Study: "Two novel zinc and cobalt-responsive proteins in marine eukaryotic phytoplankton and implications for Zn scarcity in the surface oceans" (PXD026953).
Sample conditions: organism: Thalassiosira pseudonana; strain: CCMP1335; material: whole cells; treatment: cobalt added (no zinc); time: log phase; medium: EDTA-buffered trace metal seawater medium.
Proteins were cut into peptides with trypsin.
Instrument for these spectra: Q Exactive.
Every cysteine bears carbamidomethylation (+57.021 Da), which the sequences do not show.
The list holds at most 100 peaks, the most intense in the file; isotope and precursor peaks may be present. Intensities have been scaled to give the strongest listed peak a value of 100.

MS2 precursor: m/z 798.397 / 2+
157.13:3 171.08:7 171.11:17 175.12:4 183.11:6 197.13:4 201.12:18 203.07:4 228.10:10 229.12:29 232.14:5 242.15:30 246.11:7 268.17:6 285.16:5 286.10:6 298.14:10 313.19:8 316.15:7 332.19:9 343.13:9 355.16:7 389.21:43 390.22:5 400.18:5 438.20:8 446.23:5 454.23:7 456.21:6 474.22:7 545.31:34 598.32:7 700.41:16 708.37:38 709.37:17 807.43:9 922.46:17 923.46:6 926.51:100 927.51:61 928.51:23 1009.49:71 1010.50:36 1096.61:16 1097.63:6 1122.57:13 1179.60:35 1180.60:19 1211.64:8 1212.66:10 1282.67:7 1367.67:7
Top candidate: LDSTGLSDVYGVGNAK [almost certain, 99%]
Monoisotopic mass: 1594.7839 Da | Share of listed intensity explained: 56% | Source protein: L domain-like protein (THAPSDRAFT_28795, B8C4I4) | Position in protein: 407-422 | Observed mass: 1594.779 Da | Stretches of unproven order: L1-D2, G11-V12, N14-K16
Annotated peaks: 171.11 -> internal-GL, 201.12 -> a2, 203.07 -> internal-DS, 228.10 -> internal-STG-18, 229.12 -> b2, 246.11 -> internal-STG, 298.14 -> b3-18, 316.15 -> b3, 332.19 -> y3, 389.21 -> y4, 390.22 -> y4 iso1, 446.23 -> a5, 456.21 -> b5-18, 474.22 -> b5, 545.31 -> y6, 708.37 -> y7, 709.37 -> y7 iso1, 807.43 -> y8, 922.46 -> y9, 923.46 -> y9 iso1, 1009.49 -> y10, 1010.50 -> y10 iso1, 1122.57 -> y11, 1179.60 -> y12, 1180.60 -> y12 iso1, 1367.67 -> y14